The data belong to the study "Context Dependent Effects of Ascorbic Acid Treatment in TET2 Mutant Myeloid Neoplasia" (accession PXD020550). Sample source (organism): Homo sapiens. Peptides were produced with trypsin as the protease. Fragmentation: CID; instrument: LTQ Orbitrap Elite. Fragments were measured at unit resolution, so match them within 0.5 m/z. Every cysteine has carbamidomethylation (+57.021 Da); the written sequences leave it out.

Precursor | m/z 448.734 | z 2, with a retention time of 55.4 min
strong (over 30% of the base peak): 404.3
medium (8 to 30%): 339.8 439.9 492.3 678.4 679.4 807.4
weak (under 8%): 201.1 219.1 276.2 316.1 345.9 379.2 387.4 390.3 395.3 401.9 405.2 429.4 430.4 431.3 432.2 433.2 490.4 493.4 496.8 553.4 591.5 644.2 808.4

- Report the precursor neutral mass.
  Taking the proton mass 1.00728 off the m/z and then multiplying by 2 gives 895.453 Da.

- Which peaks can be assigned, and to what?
  y2 +EA = 219.1; y3 +W = 405.2; b4 = 379.2; b5 +L = 492.3; b6 +W = 678.4; b6^2 = 339.8; b7 +E = 807.4; b7^2 = 404.3; y2-H2O = 201.1; parent-H2O^2 = 439.9; b5 M+1 = 493.4; b6 M+1 = 679.4; b7 M+1 = 808.4

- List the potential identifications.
  HGLALWEA
Match probability: 98%

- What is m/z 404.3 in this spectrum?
  At m/z 404.3 the ion is b7^2, which denotes the first 7 residues (HGLALWE), charge 2+.